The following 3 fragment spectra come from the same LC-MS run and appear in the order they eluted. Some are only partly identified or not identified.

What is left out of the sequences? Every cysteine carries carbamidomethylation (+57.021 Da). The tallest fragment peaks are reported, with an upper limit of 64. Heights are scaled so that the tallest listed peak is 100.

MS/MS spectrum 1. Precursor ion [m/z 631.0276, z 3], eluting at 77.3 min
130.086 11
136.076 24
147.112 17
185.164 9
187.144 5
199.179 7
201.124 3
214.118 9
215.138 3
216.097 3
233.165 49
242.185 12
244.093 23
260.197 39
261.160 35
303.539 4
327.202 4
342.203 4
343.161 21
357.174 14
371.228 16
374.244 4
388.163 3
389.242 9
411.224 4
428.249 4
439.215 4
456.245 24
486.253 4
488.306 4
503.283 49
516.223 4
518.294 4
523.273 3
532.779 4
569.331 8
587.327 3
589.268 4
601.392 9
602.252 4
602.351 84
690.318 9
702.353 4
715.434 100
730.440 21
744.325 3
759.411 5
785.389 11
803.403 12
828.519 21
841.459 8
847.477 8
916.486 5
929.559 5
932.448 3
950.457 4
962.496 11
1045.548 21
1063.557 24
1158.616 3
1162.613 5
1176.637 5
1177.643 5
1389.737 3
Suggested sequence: IFLKEVN[Deamidated]DTLLVNELK at M+2 [50%] / IFLKEVNDTLLVNELK at M+3 [40%]
The extra dalton could be deamidation or an isotope peak.
Neutral mass: 1890.061 Da (M+2 peak)
Interpreted peaks (first sequence):
130.086 11 y1-17
136.076 24 unassigned
147.112 17 y1
185.164 9 unassigned
187.144 5 int(TL-28)
199.179 7 unassigned
201.124 3 unassigned
214.118 9 int(VN)
215.138 3 int(TL)
216.097 3 int(NE-28)
233.165 49 a2
242.185 12 y2-18
244.093 23 int(NE)
260.197 39 y2
261.160 35 b2
303.539 4 unassigned
327.202 4 int(LVN)
342.203 4 unassigned
343.161 21 int(VNE)
357.174 14 unassigned
371.228 16 y3-18
374.244 4 b3
388.163 3 unassigned
389.242 9 y3
411.224 4 unassigned
428.249 4 unassigned
439.215 4 unassigned
456.245 24 int(LVNE)
486.253 4 y4-17
488.306 4 unassigned
503.283 49 y4
516.223 4 unassigned
518.294 4 int(FLKE)
523.273 3 unassigned
532.779 4 unassigned
569.331 8 unassigned
587.327 3 unassigned
589.268 4 unassigned
601.392 9 unassigned
602.252 4 unassigned
602.351 84 y5
690.318 9 unassigned
702.353 4 unassigned
715.434 100 y6
730.440 21 unassigned
744.325 3 unassigned
759.411 5 unassigned
785.389 11 unassigned
803.403 12 unassigned
828.519 21 y7
841.459 8 unassigned
847.477 8 unassigned
916.486 5 unassigned
929.559 5 y8
932.448 3 unassigned
950.457 4 unassigned
962.496 11 unassigned
1045.548 21 unassigned
1063.557 24 unassigned
1158.616 3 unassigned
1162.613 5 unassigned
1176.637 5 unassigned
1177.643 5 unassigned
1389.737 3 unassigned

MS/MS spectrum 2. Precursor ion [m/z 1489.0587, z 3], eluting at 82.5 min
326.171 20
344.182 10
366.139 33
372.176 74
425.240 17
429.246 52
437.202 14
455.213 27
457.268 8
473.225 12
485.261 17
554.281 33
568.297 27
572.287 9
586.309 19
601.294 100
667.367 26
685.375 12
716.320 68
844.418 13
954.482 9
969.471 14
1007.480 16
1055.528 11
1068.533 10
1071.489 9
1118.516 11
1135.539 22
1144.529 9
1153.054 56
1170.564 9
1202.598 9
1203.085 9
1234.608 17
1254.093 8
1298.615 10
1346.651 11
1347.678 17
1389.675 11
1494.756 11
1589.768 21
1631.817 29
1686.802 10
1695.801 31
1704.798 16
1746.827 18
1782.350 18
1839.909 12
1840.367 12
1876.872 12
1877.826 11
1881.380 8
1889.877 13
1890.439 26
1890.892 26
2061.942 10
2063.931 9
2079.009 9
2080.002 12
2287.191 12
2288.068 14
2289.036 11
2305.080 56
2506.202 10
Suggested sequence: LEELTVTDATPDSLSLSWTVPEGQFDHFLVQYKN[Deamidated]GDGQPK at M+2 [90%]
PTMs: deamidation on N34
Bonds covered: 21 of 39
Neutral mass: 4464.154 Da (M+2 peak)
Interpreted peaks:
326.171 20 int(VPE)
344.182 10 a3
366.139 33 unassigned
372.176 74 b3
425.240 17 unassigned
429.246 52 y4
437.202 14 unassigned
455.213 27 unassigned
457.268 8 a4
473.225 12 int(EELT)
485.261 17 b4
554.281 33 unassigned
568.297 27 b5-18
572.287 9 unassigned
586.309 19 b5
601.294 100 y6
667.367 26 b6-18
685.375 12 b6
716.320 68 y7
844.418 13 y8
954.482 9 b9-18
969.471 14 unassigned
1007.480 16 y9
1055.528 11 b10-18
1068.533 10 unassigned
1071.489 9 unassigned
1118.516 11 y10-17
1135.539 22 y10
1144.529 9 y20-17^2
1153.054 56 y20^2
1170.564 9 unassigned
1202.598 9 y21^2
1203.085 9 unassigned
1234.608 17 y11
1254.093 8 unassigned
1298.615 10 unassigned
1346.651 11 unassigned
1347.678 17 y12
1389.675 11 y24^2
1494.756 11 y13
1589.768 21 y28^2
1631.817 29 y14
1686.802 10 y30-18^2
1695.801 31 y30^2
1704.798 16 unassigned
1746.827 18 y15
1782.350 18 unassigned
1839.909 12 unassigned
1840.367 12 unassigned
1876.872 12 y16-17
1877.826 11 unassigned
1881.380 8 y34-17^2
1889.877 13 y34^2
1890.439 26 unassigned
1890.892 26 unassigned
2061.942 10 y18-17
2063.931 9 unassigned
2079.009 9 y18
2080.002 12 y18 M+1
2287.191 12 unassigned
2288.068 14 y20-17
2289.036 11 unassigned
2305.080 56 y20
2506.202 10 unassigned

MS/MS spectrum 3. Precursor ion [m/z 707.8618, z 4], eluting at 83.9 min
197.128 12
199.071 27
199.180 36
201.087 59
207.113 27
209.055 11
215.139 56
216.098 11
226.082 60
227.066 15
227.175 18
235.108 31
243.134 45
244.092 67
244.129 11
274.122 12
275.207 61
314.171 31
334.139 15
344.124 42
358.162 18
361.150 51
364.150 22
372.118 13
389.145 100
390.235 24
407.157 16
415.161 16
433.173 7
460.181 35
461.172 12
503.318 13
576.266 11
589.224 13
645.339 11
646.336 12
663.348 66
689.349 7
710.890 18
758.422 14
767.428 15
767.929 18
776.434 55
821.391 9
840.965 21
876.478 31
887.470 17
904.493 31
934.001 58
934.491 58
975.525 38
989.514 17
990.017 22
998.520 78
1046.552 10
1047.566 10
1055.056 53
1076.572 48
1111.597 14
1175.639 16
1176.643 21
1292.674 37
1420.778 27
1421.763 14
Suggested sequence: ENYAELLEDAFLKN[Deamidated]VTAQICIDKK at M+2 [75%] / ENYAELLEDAFLKNVTAQICIDKK at M+3 [15%]
The extra dalton could be deamidation or an isotope peak.
Neutral mass: 2827.418 Da (M+2 peak)
Interpreted peaks (first sequence):
197.128 12 unassigned
199.071 27 unassigned
199.180 36 unassigned
201.087 59 unassigned
207.113 27 unassigned
209.055 11 unassigned
215.139 56 unassigned
216.098 11 a2
226.082 60 b2-18
227.066 15 b2-17
227.175 18 unassigned
235.108 31 unassigned
243.134 45 unassigned
244.092 67 b2
244.129 11 unassigned
274.122 12 unassigned
275.207 61 y2
314.171 31 int(AEL)
334.139 15 int(DAF)
344.124 42 unassigned
358.162 18 int(LED)
361.150 51 unassigned
364.150 22 int(YAE)
372.118 13 unassigned
389.145 100 b3-18
390.235 24 y3
407.157 16 b3
415.161 16 unassigned
433.173 7 unassigned
460.181 35 b4-18
461.172 12 b4-17
503.318 13 y4
576.266 11 unassigned
589.224 13 b5-18
645.339 11 y5-18
646.336 12 unassigned
663.348 66 y5
689.349 7 unassigned
710.890 18 unassigned
758.422 14 y6-18
767.428 15 unassigned
767.929 18 unassigned
776.434 55 y6
821.391 9 unassigned
840.965 21 unassigned
876.478 31 unassigned
887.470 17 y7-17
904.493 31 y7
934.001 58 unassigned
934.491 58 unassigned
975.525 38 y8
989.514 17 unassigned
990.017 22 unassigned
998.520 78 unassigned
1046.552 10 unassigned
1047.566 10 unassigned
1055.056 53 unassigned
1076.572 48 y9
1111.597 14 unassigned
1175.639 16 y10
1176.643 21 y10 M+1
1292.674 37 unassigned
1420.778 27 unassigned
1421.763 14 unassigned

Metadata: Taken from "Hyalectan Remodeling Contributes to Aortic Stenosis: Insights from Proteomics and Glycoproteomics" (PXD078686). The sample comes from Homo sapiens. Human aortic valve leaflets from heart transplant donors (controls) and from patients with calcific aortic valve disease, the latter split into noncalcified and calcified regions, were profiled by extracellular matrix proteomics to study hyalectan remodelling. This dataset holds the guanidine hydrochloride (core matrisome) extracts. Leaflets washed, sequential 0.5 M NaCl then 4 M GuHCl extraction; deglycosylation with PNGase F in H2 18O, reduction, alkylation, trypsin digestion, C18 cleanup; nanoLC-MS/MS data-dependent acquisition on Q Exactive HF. Sample conditions: material: aortic valve leaflet; extract: 4 M guanidine hydrochloride extract (core matrisome), deglycosylated. Digest: trypsin. The instrument was Q Exactive HF, and the fragmentation method was HCD.